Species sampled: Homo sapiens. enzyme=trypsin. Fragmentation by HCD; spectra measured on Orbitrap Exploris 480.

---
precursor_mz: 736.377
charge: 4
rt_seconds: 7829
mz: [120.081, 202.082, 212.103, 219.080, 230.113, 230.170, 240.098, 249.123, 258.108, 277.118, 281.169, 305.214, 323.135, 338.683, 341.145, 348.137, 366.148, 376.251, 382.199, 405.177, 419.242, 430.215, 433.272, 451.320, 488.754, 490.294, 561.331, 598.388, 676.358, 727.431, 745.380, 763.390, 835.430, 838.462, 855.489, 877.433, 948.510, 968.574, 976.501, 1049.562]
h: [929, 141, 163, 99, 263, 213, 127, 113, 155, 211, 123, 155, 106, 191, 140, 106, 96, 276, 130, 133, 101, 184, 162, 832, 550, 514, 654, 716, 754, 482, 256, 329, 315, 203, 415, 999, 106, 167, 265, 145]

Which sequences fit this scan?
1. [+304.2071]-AGGAN[+0.9840]SNVFSMFEQTQIQEFK[+304.2071] | 99%

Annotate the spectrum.
120.081,immonium F
202.082,SN internal
212.103,QT-H2O internal
219.080,SM internal
230.113,QT internal
240.098,EQ-H2O internal
249.123,FE-CO internal
258.108,EQ internal
277.118,FE internal
305.214,whole tag
348.137,FSM-H2O internal
366.148,FSM internal
376.251,b1
405.177,FEQ internal
419.242,y4-H2O 2+
433.272,b2
451.320,y1
490.294,b3
561.331,b4
598.388,y2
676.358,b5
727.431,y3
745.380,b6-H2O
763.390,b6
838.462,y4-NH3
855.489,y4
877.433,b7
948.510,a8
968.574,y5
976.501,b8

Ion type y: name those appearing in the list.
y1, y2, y3, y4 and y5.